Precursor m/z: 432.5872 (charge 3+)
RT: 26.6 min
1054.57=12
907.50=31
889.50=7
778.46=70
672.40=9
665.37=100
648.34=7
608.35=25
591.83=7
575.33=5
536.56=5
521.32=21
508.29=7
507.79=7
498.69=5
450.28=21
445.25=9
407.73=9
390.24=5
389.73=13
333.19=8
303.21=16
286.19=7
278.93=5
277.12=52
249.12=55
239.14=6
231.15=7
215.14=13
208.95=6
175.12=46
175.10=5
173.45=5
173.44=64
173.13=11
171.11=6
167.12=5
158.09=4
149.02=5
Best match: IKFEIGSAFKR
Certainty: firm, 99%
PTMs: none; Calculated mass: 1294.7398 Da; Bond coverage: 10 of 10; From protein: Cell shape-determining protein MreB (mreB1, Q18CM0); Position in protein: 209-219; Species: Clostridioides difficile; Neutral mass: 1294.740 Da
Identified fragments:
158.09	y1-NH3
171.11	int(IG)
175.12	y1
249.12	int(FE-CO)
277.12	int(FE)
286.19	y2-NH3
303.21	y2
333.19	y6^2
389.73	y7^2
445.25	y8-H2O^2
450.28	y3
521.32	y4
591.83	y10^2
608.35	y5
648.34	y6-NH3
665.37	y6
778.46	y7
889.50	y8-H2O
907.50	y8
1054.57	y9

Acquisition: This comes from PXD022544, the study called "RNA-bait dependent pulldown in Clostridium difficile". Sample origin: Clostridioides difficile 630. Digestion enzyme: trypsin. The measurements used Orbitrap Fusion as the mass spectrometer and HCD for fragmentation.